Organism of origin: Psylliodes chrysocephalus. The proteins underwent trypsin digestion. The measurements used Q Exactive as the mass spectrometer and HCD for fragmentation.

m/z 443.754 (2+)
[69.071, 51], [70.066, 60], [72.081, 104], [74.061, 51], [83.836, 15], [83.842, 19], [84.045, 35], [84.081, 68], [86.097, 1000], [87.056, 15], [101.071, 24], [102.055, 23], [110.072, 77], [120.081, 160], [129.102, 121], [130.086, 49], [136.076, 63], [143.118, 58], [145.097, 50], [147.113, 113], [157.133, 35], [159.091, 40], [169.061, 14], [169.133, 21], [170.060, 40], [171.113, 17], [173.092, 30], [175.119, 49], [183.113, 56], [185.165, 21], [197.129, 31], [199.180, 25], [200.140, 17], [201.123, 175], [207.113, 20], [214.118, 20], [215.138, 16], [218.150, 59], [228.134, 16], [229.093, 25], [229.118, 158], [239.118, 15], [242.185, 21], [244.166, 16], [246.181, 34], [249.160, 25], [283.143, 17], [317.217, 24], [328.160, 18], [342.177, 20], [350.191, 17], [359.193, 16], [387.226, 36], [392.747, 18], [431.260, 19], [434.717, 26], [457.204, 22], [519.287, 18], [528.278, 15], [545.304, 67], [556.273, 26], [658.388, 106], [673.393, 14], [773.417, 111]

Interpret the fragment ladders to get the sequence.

The precursor is at m/z 443.754, its charge is 2+, and its neutral mass is 885.493 Da.

The y ions, taken from the C-terminus, build up from water plus a proton (19.018):
y1 147.113: +128.095 = K
y2 218.150: +71.037 = A
y3 317.217: +99.067 = V
y4 431.260: +114.043 = N
y5 545.304: +114.044 = N
y6 658.388: +113.084 = L/I
y7 773.417: +115.029 = D
What is left from the last y ion to MH+: 113.08 = L/I

The matching sequence is IDINNVAK, which has a calculated mass of 885.492 Da. These steps cannot tell L from I.

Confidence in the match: 0.99
Ions assigned: 147.113 = y1+; 218.150 = y2+; 317.217 = y3+; 431.260 = y4+; 545.304 = y5+; 658.388 = y6+; 773.417 = y7+; 229.118 = b2+; 129.102 = y1-H2O+; 130.086 = y1-NH3+; 200.140 = y2-H2O+; 528.278 = y5-NH3+; 201.123 = a2+; 143.118 = int(VA-CO); 171.113 = int(VA); 214.118 = int(NV); 228.134 = int(IN); 229.093 = int(NN); 328.160 = int(NNV); 342.177 = int(INN); 457.204 = int(DINN); 72.081 = V immonium; 84.081 = K-NH3 immonium; 86.097 = L/I immonium; 87.056 = N immonium